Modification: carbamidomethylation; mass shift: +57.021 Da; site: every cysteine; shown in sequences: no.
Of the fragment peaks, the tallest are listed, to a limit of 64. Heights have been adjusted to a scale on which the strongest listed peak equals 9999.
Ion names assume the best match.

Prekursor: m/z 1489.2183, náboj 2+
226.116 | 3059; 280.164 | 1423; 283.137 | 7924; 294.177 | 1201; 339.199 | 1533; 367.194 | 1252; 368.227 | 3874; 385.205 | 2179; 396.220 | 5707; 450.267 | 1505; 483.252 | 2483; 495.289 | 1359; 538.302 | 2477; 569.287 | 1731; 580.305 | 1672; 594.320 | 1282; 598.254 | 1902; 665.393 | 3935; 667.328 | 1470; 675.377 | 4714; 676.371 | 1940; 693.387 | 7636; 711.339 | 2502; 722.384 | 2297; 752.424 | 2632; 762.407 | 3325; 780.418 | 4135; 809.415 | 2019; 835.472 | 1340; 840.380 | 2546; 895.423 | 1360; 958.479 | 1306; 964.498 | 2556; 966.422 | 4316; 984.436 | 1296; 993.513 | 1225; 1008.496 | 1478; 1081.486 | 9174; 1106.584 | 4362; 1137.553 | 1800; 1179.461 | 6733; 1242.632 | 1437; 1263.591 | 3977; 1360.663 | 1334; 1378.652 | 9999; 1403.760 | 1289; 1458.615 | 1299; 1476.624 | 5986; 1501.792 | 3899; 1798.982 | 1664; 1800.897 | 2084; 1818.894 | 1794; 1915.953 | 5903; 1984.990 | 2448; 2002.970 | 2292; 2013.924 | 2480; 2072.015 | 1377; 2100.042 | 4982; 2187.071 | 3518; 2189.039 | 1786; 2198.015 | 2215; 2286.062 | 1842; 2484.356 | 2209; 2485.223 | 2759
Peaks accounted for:
1179.461,y10
1476.624,y13
2013.924,y18
2198.015,y20
283.137,b3
396.220,b4
594.320,b6
693.387,b7
780.418,b8
964.498,b10
1501.792,b15
984.436,y9-H3PO4
1081.486,y10-H3PO4
1378.652,y13-H3PO4
1458.615,y13-H2O
1818.894,y17-H3PO4
1915.953,y18-H3PO4
958.479,y18-H3PO4^2
2002.970,y19-H3PO4
2100.042,y20-H3PO4
2187.071,y21-H3PO4
675.377,b7-H2O
762.407,b8-H2O
368.227,a4
665.393,a7
752.424,a8
226.116,internal PQ
294.177,internal PPV
339.199,internal PQL
385.205,internal PTVS
538.302,internal PPVMI
569.287,internal PTVSPS
598.254,internal PHAEY
711.339,internal PHAEYI
ID: GPQLPTVSPSPPVMIPTVPHAEYIEGS[+79.9663]P (90%)
Mods: phosphorylation on S27
Theoretical neutral mass: 2976.4344 Da
Precursor error: -4.2 ppm
Cleavages seen: 8 of 27
Neutral mass: 2976.422 Da
Order not fixed by the main ion series: G1-Q3, P5-T6, P9-S10, P11-I15, P16-V18, P19-P28

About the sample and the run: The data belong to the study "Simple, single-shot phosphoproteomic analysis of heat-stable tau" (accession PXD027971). The study's record names Macaca mulatta and Rattus norvegicus. Digestion enzyme: trypsin. MS/MS acquired on Q Exactive.